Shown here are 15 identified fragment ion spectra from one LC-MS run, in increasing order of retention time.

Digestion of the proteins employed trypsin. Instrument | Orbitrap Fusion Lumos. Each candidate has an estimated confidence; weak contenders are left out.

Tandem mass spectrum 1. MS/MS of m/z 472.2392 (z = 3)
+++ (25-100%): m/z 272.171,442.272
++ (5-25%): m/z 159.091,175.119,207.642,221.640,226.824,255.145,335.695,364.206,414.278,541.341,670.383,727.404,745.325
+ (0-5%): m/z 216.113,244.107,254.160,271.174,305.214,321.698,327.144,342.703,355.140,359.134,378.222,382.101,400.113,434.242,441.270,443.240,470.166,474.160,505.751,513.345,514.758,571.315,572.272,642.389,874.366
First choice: [+304.2071]-HVEGWDDPR
Estimated probability: 99%
Competing matches: none close
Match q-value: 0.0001
Peak annotations: y1 at 175.119; y2 at 272.171; y6 at 745.325; y7 at 874.366; b1 at 442.272; b1++ at 221.640; b2 at 541.341; b2++ at 271.174; b3 at 670.383; b3++ at 335.695; b4 at 727.404; b4++ at 364.206; b6++ at 514.758; b7++ at 572.272; y2-H2O at 254.160; y2-NH3 at 255.145; b6-H2O++ at 505.751; a1 at 414.278; a2 at 513.345; a3 at 642.389; internal GW-CO at 216.113; internal GW at 244.107; internal GWD at 359.134; internal GWDD at 474.160; imm W at 159.091; whole tag at 305.214

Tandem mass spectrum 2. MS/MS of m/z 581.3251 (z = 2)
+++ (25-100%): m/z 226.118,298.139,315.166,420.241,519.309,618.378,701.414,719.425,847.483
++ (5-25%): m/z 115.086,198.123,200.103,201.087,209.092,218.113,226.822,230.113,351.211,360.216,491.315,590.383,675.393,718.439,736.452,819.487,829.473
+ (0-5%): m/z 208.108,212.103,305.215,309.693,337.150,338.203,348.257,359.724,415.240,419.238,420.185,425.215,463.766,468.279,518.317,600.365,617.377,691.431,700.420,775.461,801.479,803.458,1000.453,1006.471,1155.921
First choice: [+304.2071]-DVVTQPQA
Estimated probability: 99%
Competing matches: none close
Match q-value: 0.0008
Peak annotations: y2 at 218.113; y3 at 315.166; b1 at 420.241; b2 at 519.309; b3 at 618.378; b4 at 719.425; b5 at 847.483; y2-H2O at 200.103; y2-NH3 at 201.087; y3-NH3 at 298.139; y4-H2O at 425.215; b3-H2O at 600.365; b4-H2O at 701.414; b5-H2O at 829.473; a2 at 491.315; a3 at 590.383; a4 at 691.431; a5 at 819.487; internal QP-CO at 198.123; internal TQ-H2O at 212.103; internal QP at 226.118; internal TQ at 230.113; whole tag at 305.215

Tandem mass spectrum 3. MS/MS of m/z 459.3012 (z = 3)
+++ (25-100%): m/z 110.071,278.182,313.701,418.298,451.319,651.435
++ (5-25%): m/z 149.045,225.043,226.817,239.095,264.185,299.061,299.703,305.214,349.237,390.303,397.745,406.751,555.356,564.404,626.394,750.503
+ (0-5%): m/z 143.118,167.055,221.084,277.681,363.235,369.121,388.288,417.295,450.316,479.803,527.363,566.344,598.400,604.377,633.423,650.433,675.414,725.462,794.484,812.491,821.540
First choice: [+304.2071]-IHAVSIK[+304.2071]
Estimated probability: 99%
Competing matches: none close
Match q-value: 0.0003
Peak annotations: y1 at 451.319; y2 at 564.404; y3 at 651.435; y4 at 750.503; y5 at 821.540; y6++ at 479.803; b1 at 418.298; b2 at 555.356; b2++ at 278.182; b3 at 626.394; b3++ at 313.701; b4 at 725.462; b4++ at 363.235; b5 at 812.491; b5++ at 406.751; y3-H2O at 633.423; b5-H2O at 794.484; b5-H2O++ at 397.745; a1 at 390.303; a2 at 527.363; a3 at 598.400; imm H at 110.071; whole tag at 305.214

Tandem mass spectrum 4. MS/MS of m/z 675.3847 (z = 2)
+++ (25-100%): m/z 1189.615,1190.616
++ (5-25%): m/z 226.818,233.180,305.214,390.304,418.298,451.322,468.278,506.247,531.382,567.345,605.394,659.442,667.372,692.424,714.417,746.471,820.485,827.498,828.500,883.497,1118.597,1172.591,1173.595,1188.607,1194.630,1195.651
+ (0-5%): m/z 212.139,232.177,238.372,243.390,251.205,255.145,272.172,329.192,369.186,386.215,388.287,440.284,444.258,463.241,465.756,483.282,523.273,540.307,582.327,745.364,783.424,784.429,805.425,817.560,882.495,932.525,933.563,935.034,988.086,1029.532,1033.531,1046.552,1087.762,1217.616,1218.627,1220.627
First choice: [+304.2071]-YVFIHGGPR
Estimated probability: 90%
Competing matches: none close
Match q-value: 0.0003
Peak annotations: y2 at 272.172; y3 at 329.192; y4 at 386.215; y5 at 523.273; y7 at 783.424; y8 at 882.495; b1 at 468.278; b2 at 567.345; b3 at 714.417; b4 at 827.498; y2-NH3 at 255.145; y4-NH3 at 369.186; y5-NH3 at 506.247; a1 at 440.284; whole tag at 305.214
Probably mixed in: [+304.2071]-IIQSPGK[+304.2071], charge 2, m/z 675.93; its peaks: y1 at 451.322; b2 at 531.382; y3 at 605.394; b3 at 659.442; y4 at 692.424; b4 at 746.471; y5 at 820.485; y6 at 933.563

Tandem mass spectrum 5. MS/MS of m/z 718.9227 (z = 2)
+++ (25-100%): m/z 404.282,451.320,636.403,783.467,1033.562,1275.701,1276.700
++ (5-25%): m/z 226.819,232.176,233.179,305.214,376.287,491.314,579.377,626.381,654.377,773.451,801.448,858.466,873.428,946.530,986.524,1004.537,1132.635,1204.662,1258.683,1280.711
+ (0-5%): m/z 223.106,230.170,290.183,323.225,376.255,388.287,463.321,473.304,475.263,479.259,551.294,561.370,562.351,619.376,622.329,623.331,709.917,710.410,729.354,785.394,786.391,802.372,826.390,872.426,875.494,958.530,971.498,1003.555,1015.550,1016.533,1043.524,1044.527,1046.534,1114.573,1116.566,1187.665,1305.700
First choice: [+304.2071]-VSYFGQK[+304.2071]
Estimated probability: 99%
Competing matches: none close
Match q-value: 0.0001
Peak annotations: y1 at 451.320; y2 at 579.377; y3 at 636.403; y4 at 783.467; y5 at 946.530; y6 at 1033.562; b1 at 404.282; b2 at 491.314; b3 at 654.377; b4 at 801.448; b5 at 858.466; b6 at 986.524; y2-H2O at 561.370; y2-NH3 at 562.351; y3-NH3 at 619.376; y6-H2O at 1015.550; y6-NH3 at 1016.533; b2-H2O at 473.304; a1 at 376.287; a2 at 463.321; a3 at 626.381; a4 at 773.451; a6 at 958.530; p-H2O++ at 709.917; p-NH3++ at 710.410; whole tag at 305.214

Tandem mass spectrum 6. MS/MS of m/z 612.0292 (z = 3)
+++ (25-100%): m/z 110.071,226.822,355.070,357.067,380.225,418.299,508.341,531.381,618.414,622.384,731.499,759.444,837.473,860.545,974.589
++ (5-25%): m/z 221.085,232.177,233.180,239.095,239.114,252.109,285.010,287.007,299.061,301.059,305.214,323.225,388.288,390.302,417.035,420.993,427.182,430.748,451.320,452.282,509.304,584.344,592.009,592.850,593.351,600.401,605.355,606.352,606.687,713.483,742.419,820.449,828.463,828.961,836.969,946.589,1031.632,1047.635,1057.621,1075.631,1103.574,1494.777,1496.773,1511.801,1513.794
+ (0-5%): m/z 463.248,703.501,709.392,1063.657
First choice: [+304.2071]-LLSLENTHNGK[+304.2071]
Estimated probability: 99%
Competing matches: none close
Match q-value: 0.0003
Peak annotations: y1 at 451.320; y2 at 508.341; y3 at 622.384; y4 at 759.444; y4++ at 380.225; y5++ at 430.748; y7 at 1103.574; b1 at 418.299; b2 at 531.381; b3 at 618.414; b4 at 731.499; b5 at 860.545; b6 at 974.589; b7 at 1075.631; y3-NH3 at 605.355; y4-NH3 at 742.419; b3-H2O at 600.401; b4-H2O at 713.483; b7-H2O at 1057.621; a1 at 390.302; a4 at 703.501; a6 at 946.589; a7 at 1047.635; p-NH3+++ at 606.352; internal TH at 239.114; internal HN at 252.109; imm H at 110.071; whole tag at 305.214; p-NH3+++ iso1 at 606.687

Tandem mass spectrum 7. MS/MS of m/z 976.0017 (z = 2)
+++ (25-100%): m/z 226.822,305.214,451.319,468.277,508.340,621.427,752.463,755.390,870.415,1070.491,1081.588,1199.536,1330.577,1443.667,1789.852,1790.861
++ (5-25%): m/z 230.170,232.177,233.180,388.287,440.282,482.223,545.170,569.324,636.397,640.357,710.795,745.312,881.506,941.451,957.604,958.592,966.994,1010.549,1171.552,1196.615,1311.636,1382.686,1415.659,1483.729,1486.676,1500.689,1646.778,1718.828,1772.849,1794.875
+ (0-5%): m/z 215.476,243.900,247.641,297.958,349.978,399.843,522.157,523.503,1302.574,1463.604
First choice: [+304.2071]-YTADDAEEMIGK[+304.2071]
Estimated probability: 99%
Competing matches: none close
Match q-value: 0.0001
Peak annotations: y1 at 451.319; y2 at 508.340; y3 at 621.427; y4 at 752.463; y5 at 881.506; y6 at 1010.549; y7 at 1081.588; y8 at 1196.615; y9 at 1311.636; y10 at 1382.686; y11 at 1483.729; b1 at 468.277; b2 at 569.324; b3 at 640.357; b4 at 755.390; b5 at 870.415; b6 at 941.451; b7 at 1070.491; b8 at 1199.536; b9 at 1330.577; b10 at 1443.667; b11 at 1500.689; a1 at 440.282; a9 at 1302.574; a10 at 1415.659; p-H2O++ at 966.994; whole tag at 305.214

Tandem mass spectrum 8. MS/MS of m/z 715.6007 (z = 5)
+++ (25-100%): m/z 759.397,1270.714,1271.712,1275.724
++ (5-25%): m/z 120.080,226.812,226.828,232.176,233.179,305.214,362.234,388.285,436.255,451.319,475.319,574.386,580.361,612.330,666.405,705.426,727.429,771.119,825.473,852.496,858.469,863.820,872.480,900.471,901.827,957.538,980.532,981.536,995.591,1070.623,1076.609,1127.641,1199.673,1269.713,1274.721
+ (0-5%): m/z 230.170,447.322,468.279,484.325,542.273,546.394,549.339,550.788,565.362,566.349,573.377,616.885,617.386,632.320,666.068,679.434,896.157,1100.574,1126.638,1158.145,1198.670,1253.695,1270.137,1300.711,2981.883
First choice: [+304.2071]-YSGFLNNYSDLK[+304.2071]ETTSATGK[+304.2071]PVLR
Estimated probability: 90%
Competing matches: none close
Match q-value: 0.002
Peak annotations: y4 at 484.325; y8++ at 573.377; y9++ at 616.885; y13+++ at 666.068; y16+++ at 771.119; y17+++ at 825.473; b1 at 468.279; b3 at 612.330; b4 at 759.397; b5 at 872.480; b7 at 1100.574; imm F at 120.080; whole tag at 305.214; y9++ iso1 at 617.386; y13+++ iso1 at 666.405
Probably mixed in: [+304.2071]-GIVMFEK[+304.2071], charge 2, m/z 716.43; its peaks: y1 at 451.319; b2 at 475.319; b3 at 574.386; y2 at 580.361; b4 at 705.426; y3 at 727.429; b5 at 852.496; y4 at 858.469; y5 at 957.538; b6 at 981.536; y6 at 1070.623

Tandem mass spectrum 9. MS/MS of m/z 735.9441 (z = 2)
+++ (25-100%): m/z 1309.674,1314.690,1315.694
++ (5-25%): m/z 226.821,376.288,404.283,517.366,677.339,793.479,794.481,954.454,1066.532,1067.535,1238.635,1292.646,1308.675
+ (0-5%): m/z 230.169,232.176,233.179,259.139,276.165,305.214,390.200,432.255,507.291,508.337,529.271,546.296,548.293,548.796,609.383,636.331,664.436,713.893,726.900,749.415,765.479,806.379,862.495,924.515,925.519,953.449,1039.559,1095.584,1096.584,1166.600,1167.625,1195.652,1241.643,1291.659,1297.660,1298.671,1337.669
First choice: [+304.2071]-AMELLTGK[+304.2071]
Estimated probability: 90%
Competing matches: none close
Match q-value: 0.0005
Peak annotations: y2 at 508.337; y3 at 609.383; b2 at 507.291; b3 at 636.331; b4 at 749.415; b5 at 862.495; whole tag at 305.214
Probably mixed in: [+304.2071]-VLFEMNGVTR, charge 2, m/z 735.41; its peaks: y2 at 276.165; y4 at 432.255; b2 at 517.366; y5 at 546.296; y6 at 677.339; y7 at 806.379; b5 at 924.515; y8 at 953.449; y9 at 1066.532

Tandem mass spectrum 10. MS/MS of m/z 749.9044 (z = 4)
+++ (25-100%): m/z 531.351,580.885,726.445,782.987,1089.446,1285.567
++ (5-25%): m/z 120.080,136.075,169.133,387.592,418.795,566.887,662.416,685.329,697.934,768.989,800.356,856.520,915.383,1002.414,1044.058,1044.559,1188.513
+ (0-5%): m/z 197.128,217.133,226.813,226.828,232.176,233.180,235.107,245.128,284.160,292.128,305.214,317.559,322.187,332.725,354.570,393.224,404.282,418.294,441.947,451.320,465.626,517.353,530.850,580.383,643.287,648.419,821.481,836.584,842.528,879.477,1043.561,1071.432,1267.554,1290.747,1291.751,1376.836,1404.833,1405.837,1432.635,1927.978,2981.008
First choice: [+304.2071]-VK[+304.2071]PQVYAGLFPVSSDDYEAFR
Estimated probability: 99%
Competing matches: none close
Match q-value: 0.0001
Peak annotations: y2 at 322.187; y3 at 393.224; y5 at 685.329; y6 at 800.356; y7 at 915.383; y8 at 1002.414; y9 at 1089.446; y10 at 1188.513; y11 at 1285.567; y11++ at 643.287; y12 at 1432.635; b1 at 404.282; b2 at 836.584; b2++ at 418.795; b4++ at 531.351; b5++ at 580.885; b6++ at 662.416; b7++ at 697.934; b8++ at 726.445; b9++ at 782.987; b10++ at 856.520; y9-H2O at 1071.432; y11-H2O at 1267.554; internal PV-CO at 169.133; internal PV at 197.128; internal FP-CO at 217.133; internal YA at 235.107; internal FP at 245.128; internal PVS at 284.160; internal YAG at 292.128; imm F at 120.080; imm Y at 136.075; whole tag at 305.214

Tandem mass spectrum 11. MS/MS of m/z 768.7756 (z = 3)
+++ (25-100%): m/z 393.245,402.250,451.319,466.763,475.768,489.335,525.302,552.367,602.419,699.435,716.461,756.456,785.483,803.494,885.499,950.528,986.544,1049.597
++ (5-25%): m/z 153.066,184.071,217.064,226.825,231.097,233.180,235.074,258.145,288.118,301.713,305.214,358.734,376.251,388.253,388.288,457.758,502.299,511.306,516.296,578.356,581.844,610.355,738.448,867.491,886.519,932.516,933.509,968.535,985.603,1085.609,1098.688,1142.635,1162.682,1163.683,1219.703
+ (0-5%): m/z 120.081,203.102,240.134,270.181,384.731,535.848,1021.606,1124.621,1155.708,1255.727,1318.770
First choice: [+304.2071]-ALLNSM[+15.9949]VIGVTEGFTK[+304.2071]
Estimated probability: 99%
Competing matches: none close
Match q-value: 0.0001
Peak annotations: y1 at 451.319; y2 at 552.367; y3 at 699.435; y4 at 756.456; y5 at 885.499; y6 at 986.544; y7 at 1085.609; y8 at 1142.635; y9 at 1255.727; b1 at 376.251; b2 at 489.335; b3 at 602.419; b4 at 716.461; b5 at 803.494; b6 at 950.528; b7 at 1049.597; b8 at 1162.682; b9 at 1219.703; b10 at 1318.770; y4-H2O at 738.448; y5-H2O at 867.491; y6-H2O at 968.535; y8-H2O at 1124.621; b5-H2O at 785.483; b6-H2O at 932.516; b6-NH3 at 933.509; b7-CH4SO at 985.603; b8-CH4SO at 1098.688; b9-CH4SO at 1155.708; a7 at 1021.606; internal TE-CO at 203.102; internal SM[+15.9949]-H2O at 217.064; internal TE at 231.097; internal SM[+15.9949] at 235.074; internal GVT-H2O at 240.134; internal GVT at 258.145; internal VIG at 270.181; internal TEG at 288.118; imm F at 120.081; whole tag at 305.214; b8 iso1 at 1163.683

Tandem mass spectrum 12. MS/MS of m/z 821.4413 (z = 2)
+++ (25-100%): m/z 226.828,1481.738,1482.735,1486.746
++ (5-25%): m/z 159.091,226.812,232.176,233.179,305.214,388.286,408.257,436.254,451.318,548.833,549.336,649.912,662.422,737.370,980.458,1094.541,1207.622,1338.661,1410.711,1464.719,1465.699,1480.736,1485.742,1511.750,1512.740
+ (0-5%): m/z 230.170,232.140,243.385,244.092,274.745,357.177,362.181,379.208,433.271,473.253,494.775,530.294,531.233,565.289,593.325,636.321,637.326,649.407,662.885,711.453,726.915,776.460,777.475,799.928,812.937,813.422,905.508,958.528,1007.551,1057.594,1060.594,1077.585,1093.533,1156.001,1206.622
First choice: [+304.2071]-MILNETAWFGR
Estimated probability: 99%
Competing matches: none close
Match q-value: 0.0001
Peak annotations: y2 at 232.140; y3 at 379.208; y4 at 565.289; y5 at 636.321; y6 at 737.370; y8 at 980.458; y9 at 1093.533; y10 at 1206.622; b1 at 436.254; b2 at 549.336; b3 at 662.422; b4 at 776.460; b5 at 905.508; b7 at 1077.585; y3-NH3 at 362.181; a1 at 408.257; imm W at 159.091; whole tag at 305.214

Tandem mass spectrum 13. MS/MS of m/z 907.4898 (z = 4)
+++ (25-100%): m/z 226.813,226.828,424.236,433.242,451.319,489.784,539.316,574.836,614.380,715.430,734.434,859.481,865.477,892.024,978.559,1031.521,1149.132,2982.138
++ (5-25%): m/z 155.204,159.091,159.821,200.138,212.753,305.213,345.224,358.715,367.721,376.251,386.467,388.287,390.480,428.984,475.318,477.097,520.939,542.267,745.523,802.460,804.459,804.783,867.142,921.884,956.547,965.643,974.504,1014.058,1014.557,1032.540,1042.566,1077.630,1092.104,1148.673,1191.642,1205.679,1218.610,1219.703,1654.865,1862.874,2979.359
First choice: [+304.2071]-AVTGTMLVAAMK[+304.2071]EDGVNIWGDGSTYK[+304.2071]
Estimated probability: 99%
Competing matches: none close
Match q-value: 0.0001
Peak annotations: y1 at 451.319; y2 at 614.380; y3 at 715.430; y4 at 802.460; y5 at 859.481; y6 at 974.504; y7 at 1031.521; b1 at 376.251; b2 at 475.318; b5 at 734.434; b6 at 865.477; b7 at 978.559; b8 at 1077.630; b9 at 1148.673; b10 at 1219.703; b12++ at 892.024; b13++ at 956.547; b14++ at 1014.058; b15++ at 1042.566; b16++ at 1092.104; b17++ at 1149.132; b18++ at 1205.679; imm W at 159.091; whole tag at 305.213; b14++ iso1 at 1014.557

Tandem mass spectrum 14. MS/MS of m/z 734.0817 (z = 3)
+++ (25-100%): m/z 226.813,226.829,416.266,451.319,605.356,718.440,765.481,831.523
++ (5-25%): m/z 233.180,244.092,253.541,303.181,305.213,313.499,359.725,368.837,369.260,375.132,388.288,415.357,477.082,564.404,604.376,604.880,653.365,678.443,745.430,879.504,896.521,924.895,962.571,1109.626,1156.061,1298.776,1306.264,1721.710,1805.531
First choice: [+304.2071]-GGSVLIMENVMSNLK[+304.2071]
Estimated probability: 99%
Competing matches: none close
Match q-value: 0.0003
Peak annotations: y1 at 451.319; y2 at 564.404; y3 at 678.443; y4 at 765.481; y5 at 896.521; y7 at 1109.626; b4 at 605.356; b5 at 718.440; b6 at 831.523; b7 at 962.571; internal EN at 244.092; internal MEN at 375.132; whole tag at 305.213

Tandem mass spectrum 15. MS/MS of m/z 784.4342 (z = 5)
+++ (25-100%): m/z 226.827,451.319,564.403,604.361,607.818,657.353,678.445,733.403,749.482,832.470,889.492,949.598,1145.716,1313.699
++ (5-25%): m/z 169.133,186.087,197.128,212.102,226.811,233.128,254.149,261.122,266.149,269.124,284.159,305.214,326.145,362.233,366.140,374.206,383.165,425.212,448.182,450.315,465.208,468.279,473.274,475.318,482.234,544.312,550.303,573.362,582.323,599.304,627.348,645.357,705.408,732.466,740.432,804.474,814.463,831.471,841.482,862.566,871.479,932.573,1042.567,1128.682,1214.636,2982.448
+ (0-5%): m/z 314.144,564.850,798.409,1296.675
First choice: [+304.2071]-GIEEVGPNNVPYIVATITSNSAGGQPVSLANLK[+304.2071]
Estimated probability: 90%
Competing matches: none close
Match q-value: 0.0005
Peak annotations: y1 at 451.319; y2 at 564.403; y3 at 678.445; y4 at 749.482; y5 at 862.566; y6 at 949.598; y8 at 1145.716; y8++ at 573.362; b1 at 362.233; b2 at 475.318; b3 at 604.361; b4 at 733.403; b5 at 832.470; b6 at 889.492; b9 at 1214.636; b10 at 1313.699; y6-NH3 at 932.573; y8-NH3 at 1128.682; y8-NH3++ at 564.850; b5-H2O at 814.463; b6-H2O at 871.479; b10-NH3 at 1296.675; a4 at 705.408; a5 at 804.474; internal VP-CO at 169.133; internal GQ at 186.087; internal VP at 197.128; internal PN at 212.102; internal PY-CO at 233.128; internal VGP at 254.149; internal PY at 261.122; internal PVS-H2O at 266.149; internal GPN at 269.124; internal PVS at 284.159; internal AGGQ at 314.144; internal PNN at 326.145; internal PYI at 374.206; internal GPNN at 383.165; internal PNNV at 425.212; internal PVSLA at 468.279; internal VPYI at 473.274; internal PYIVA at 544.312; internal PVSLAN at 582.323; internal PYIVAT at 645.357; whole tag at 305.214